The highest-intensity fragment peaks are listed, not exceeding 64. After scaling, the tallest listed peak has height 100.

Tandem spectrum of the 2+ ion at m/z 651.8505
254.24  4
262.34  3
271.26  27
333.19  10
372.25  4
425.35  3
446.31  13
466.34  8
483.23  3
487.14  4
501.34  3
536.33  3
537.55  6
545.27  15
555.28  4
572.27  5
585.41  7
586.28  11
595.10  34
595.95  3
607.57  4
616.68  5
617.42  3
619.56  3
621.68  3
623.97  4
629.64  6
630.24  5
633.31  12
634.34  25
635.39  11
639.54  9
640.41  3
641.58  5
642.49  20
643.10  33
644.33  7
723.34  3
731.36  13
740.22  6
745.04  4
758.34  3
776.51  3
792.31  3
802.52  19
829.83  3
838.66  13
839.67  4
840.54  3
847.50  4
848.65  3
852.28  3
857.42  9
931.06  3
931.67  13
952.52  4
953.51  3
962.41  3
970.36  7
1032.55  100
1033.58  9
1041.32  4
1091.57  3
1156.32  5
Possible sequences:
1) NGVTEASVVIADK - confident, 99%
Mods: none; Elemental formula: C55H95N15O21; Theoretical neutral mass: 1301.6827 Da; Share of listed intensity explained: 59%; Cleavages seen: 8 of 12; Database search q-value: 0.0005; Precursor neutral mass: 1301.686 Da
Fragment matches: 1032.55 -> y10, 595.10 -> y12²⁺, 643.10 -> parent-H2O²⁺, 271.26 -> b3, 802.52 -> y8, 545.27 -> y5, 731.36 -> y7, 931.67 -> y9, 446.31 -> y4, 333.19 -> y3, 857.42 -> b9, 1033.58 -> y10 M+1, 466.34 -> y9²⁺, 740.22 -> b8-H2O, 572.27 -> b6, 952.52 -> b10-H2O, 372.25 -> b4, 555.28 -> b6-NH3, 254.24 -> b3-NH3, 501.34 -> b5, 758.34 -> b8, 483.23 -> b5-H2O

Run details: The specimen is from Magallana gigas. Gill mitochondria isolated; total proteins separated by 1D PAGE and in-gel trypsin digested (LTQ Orbitrap Classic), or phosphoproteins enriched with Pro-Q Diamond, short 1D PAGE cleanup, in-gel digestion, StageTips; C18 nanoLC, data-dependent CID MS/MS on LTQ Orbitrap Velos. Experimental condition: material: gill mitochondria. Peptides were generated by digestion with trypsin. Frag. method: CID. Low-resolution MS/MS; allow 0.5 m/z on fragment masses.